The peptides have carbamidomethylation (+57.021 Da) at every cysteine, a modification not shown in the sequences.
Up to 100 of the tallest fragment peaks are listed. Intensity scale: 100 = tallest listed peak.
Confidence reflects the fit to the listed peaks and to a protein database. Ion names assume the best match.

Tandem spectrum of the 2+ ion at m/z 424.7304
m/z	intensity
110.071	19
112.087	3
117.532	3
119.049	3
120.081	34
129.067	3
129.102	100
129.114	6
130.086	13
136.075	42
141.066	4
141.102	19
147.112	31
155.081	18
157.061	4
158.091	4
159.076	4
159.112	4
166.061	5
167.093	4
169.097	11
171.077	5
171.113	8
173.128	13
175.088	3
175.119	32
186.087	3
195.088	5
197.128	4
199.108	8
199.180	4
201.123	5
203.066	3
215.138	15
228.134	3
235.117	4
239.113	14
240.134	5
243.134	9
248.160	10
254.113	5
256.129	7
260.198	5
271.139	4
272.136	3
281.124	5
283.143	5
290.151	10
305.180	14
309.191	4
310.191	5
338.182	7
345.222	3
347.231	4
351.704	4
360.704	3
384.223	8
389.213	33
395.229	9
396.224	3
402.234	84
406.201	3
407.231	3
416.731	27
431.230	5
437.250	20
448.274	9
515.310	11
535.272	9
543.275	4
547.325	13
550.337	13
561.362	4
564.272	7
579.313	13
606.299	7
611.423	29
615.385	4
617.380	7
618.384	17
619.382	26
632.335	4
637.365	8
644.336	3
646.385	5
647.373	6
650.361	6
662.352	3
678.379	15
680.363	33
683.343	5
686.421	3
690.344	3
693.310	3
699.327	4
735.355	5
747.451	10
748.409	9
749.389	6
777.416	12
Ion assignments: 147.112 is y1 +K, 260.198 is y2 +L, 347.231 is y3 +S, 448.274 is y4 +T, 579.313 is y5 +M, 680.363 is y6 +T, 777.416 is y7 +P, 389.213 is y7²⁺, 169.097 is b2 +AP, 129.102 is y1-H2O, 130.086 is y1-NH3, 662.352 is y6-H2O, 141.102 is a2
Candidates, best first:
#1 APTMTSLK (prob. 99%)
PTMs: none | Chemical formula: C36H65N9O12S | Calculated mass: 847.4473 Da | Bonds covered: 7 of 7 | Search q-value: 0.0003 | Organism: Mus musculus

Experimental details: Species listed for the study: Homo sapiens and Mus musculus. Sample details: strain: C57BL/6; material: cerebellum; genotype: wild type; extract: whole tissue lysate (8 M urea); method: Orbitrap Exploris 480. Protein cleavage by trypsin. Peptide fragmentation: HCD.